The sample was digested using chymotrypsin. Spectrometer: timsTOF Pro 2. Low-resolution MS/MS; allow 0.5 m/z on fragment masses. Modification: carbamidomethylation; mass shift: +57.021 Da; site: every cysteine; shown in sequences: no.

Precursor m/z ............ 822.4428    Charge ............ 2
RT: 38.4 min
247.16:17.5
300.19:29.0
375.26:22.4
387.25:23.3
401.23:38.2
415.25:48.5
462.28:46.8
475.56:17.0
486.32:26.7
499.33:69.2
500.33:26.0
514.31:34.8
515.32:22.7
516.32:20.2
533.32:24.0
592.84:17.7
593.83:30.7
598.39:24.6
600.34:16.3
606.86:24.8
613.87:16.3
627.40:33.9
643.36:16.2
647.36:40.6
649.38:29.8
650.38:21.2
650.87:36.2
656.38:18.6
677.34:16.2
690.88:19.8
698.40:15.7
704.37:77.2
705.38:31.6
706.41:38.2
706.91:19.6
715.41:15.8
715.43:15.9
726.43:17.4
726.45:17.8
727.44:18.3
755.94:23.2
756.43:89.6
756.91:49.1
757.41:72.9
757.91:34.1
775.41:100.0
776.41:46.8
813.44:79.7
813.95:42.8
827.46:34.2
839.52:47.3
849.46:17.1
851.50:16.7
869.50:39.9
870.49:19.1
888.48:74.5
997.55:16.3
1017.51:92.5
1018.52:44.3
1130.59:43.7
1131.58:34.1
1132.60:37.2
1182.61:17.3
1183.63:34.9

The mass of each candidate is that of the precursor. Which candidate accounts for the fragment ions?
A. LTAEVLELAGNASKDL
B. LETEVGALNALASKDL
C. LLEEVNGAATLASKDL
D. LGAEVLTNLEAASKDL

A, that is, LTAEVLELAGNASKDL. Count of matched b and y ions: 19 for A, 8 for B, 7 for C and 6 for D.

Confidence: 99%
Interpreted peaks: 247.16 is y2 +DL | 375.26 is y3 +K | 462.28 is y4 +S | 533.32 is y5 +A | 647.36 is y6 +N | 704.37 is y7 +G | 775.41 is y8 +A | 888.48 is y9 +L | 1017.51 is y10 +E | 1130.59 is y11 +L | 715.43 is y14++ +AEV | 415.25 is b4 | 514.31 is b5 +V | 627.40 is b6 +L | 756.43 is b7 +E | 869.50 is b8 +L | 997.55 is b10 +AG | 1182.61 is b12 +NA | 851.50 is b8-H2O | 387.25 is a4 | 486.32 is a5 | 813.44 is parent-H2O++ | 705.38 is y7 13C | 776.41 is y8 13C | 1018.52 is y10 13C | 1131.58 is y11 13C